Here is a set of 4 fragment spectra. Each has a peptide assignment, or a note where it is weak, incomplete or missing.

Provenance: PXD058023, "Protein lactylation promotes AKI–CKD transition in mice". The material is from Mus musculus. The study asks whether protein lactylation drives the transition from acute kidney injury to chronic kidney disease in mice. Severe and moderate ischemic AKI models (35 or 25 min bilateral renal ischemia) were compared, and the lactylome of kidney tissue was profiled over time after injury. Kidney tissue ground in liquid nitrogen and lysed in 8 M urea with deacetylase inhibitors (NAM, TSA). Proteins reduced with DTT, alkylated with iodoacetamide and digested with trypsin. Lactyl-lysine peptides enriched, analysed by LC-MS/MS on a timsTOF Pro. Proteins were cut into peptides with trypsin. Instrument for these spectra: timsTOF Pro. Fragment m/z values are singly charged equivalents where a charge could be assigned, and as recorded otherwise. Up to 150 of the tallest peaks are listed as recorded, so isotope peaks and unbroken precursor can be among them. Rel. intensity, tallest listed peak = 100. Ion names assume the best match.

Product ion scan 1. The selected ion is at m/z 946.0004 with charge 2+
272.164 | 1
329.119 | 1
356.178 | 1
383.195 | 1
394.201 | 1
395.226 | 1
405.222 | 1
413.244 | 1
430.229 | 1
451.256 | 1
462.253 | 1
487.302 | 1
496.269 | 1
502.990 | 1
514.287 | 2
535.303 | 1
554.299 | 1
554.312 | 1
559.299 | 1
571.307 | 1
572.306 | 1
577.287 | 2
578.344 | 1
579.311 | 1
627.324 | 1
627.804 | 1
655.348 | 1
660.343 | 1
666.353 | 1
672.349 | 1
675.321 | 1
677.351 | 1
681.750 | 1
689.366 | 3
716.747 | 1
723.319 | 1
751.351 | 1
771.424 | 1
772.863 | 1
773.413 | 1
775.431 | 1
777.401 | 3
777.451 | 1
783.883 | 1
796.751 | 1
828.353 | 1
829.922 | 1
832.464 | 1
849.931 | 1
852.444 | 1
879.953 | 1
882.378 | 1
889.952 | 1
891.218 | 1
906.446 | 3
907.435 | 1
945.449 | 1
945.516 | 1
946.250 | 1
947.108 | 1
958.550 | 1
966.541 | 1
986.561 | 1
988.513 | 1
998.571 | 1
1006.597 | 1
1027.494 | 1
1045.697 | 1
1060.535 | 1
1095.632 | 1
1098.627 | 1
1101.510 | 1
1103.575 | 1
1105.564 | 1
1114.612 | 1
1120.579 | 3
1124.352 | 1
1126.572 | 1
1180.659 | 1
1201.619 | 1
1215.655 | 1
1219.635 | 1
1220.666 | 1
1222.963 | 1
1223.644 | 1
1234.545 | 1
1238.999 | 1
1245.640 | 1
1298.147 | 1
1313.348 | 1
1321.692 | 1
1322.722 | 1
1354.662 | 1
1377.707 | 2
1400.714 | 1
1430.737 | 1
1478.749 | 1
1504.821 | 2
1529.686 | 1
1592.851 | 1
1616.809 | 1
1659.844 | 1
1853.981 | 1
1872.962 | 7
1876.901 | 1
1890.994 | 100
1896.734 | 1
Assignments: precursor at 1890.994, y12 2+ at 689.366, y8 at 906.446, y7 at 777.401, y9 at 1120.579, b5 at 514.287, y12 at 1377.707, y5 at 577.287, b10 at 1114.612, b7 at 672.349, b8 at 771.424, y13 at 1478.749, y10 at 1219.635, a3 at 272.164, y15-NH3 2+ at 852.444, b4 at 413.244, b4-H2O at 395.226, b5-H2O at 496.269, b6 at 571.307, y4 at 462.253, b11 at 1201.619
Peptide matches:
  LGELTGTVK(+86.04)ESLDEVSK (0.40)

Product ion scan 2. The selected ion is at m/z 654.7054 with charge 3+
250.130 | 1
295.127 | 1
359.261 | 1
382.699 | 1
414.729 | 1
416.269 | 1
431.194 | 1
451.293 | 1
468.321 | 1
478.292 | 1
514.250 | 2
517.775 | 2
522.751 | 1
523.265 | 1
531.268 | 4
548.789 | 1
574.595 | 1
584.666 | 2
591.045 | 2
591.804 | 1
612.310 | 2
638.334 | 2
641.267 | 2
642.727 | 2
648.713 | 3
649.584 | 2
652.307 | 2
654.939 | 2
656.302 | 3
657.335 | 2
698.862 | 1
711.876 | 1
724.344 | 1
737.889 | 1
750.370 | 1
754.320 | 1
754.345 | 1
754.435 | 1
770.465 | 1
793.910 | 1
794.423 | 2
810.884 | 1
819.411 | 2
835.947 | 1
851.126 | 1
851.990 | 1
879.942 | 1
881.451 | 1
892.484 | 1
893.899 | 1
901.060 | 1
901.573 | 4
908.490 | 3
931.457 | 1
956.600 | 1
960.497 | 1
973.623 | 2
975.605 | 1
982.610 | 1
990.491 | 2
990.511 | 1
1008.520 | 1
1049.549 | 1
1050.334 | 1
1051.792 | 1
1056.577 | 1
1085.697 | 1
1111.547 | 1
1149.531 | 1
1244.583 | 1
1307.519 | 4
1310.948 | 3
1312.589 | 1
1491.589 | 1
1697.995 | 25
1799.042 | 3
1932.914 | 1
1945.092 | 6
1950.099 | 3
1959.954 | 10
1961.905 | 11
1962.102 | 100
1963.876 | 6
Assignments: precursor at 1962.102, y15 at 1697.995, y7 at 901.573, b10 2+ at 531.268, precursor-H2O 3+ at 648.713, b16 2+ at 908.490, y16 at 1799.042, b9 at 990.491, b11 2+ at 638.334, y8-NH3 2+ at 478.292, b14-NH3 2+ at 793.910, y7 2+ at 451.293, b10-NH3 2+ at 522.751, y13 2+ at 770.465, y3 at 359.261, y9 at 1085.697
Peptide matches:
  YTGTRPSNLAK(+86.04)NTILVK (0.40)

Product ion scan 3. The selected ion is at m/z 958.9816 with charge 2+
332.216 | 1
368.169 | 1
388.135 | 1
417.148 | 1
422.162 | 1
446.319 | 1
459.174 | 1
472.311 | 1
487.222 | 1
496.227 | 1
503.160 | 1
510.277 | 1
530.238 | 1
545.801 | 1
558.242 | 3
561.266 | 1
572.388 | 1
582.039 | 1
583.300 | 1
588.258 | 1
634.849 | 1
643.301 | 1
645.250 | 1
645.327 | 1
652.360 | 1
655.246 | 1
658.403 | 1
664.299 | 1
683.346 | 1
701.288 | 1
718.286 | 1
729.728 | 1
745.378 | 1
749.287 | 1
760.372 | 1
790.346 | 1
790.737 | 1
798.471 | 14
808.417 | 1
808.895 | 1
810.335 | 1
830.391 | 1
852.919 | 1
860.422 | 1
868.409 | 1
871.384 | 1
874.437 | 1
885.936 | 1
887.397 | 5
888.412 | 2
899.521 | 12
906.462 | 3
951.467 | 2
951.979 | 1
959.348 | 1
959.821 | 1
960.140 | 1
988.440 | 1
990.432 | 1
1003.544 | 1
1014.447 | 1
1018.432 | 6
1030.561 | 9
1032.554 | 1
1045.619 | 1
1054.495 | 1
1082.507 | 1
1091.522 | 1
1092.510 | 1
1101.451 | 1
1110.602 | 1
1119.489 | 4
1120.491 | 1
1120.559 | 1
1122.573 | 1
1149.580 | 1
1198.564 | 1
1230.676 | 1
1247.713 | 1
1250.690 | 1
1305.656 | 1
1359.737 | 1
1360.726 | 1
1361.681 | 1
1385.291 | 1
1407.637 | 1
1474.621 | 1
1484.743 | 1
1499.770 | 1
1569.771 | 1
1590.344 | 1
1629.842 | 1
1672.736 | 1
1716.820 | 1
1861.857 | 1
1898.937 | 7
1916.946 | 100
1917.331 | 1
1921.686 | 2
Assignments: precursor at 1916.946, y7 at 798.471, y8 at 899.521, y9 at 1030.561, b8 at 1018.432, b7 at 887.397, b9 at 1119.489, b5 at 558.242, b9 13C at 1120.491, b15 2+ at 885.936, internal-EEED at 503.160, b11-H2O 2+ at 664.299, y11 at 1359.737, internal-EEE at 388.135
Peptide matches:
  AVEEEDK(+86.04)MTPEQLAIK (0.40)

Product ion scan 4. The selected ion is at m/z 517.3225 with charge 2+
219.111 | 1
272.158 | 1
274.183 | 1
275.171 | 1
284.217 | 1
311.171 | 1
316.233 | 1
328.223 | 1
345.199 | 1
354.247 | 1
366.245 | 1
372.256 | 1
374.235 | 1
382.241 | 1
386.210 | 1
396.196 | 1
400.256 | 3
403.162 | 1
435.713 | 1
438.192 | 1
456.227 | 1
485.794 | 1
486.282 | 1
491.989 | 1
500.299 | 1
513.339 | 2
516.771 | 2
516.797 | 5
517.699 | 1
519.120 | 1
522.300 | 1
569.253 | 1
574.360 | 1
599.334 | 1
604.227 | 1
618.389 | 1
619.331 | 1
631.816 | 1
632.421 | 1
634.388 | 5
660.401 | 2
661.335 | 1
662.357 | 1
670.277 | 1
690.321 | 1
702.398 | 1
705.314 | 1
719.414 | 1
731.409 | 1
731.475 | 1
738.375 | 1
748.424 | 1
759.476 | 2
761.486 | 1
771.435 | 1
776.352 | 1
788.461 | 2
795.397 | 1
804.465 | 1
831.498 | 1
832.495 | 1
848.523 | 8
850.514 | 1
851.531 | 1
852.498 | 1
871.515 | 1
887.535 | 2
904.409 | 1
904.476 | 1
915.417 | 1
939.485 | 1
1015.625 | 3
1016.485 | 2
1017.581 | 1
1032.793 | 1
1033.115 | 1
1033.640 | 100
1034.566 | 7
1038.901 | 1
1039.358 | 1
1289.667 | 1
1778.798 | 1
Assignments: precursor at 1033.640, y6 at 848.523, y5 at 634.388, b3 at 400.256, b5 at 660.401, b7 at 887.535, b4 at 513.339, b6 at 759.476, b3-H2O at 382.241, y2 at 275.171, a3 at 372.256, y6-NH3 13C at 832.495, y6-NH3 at 831.498, y3 at 374.235
Peptide matches:
  GKK(+86.04)IFVQK (0.90)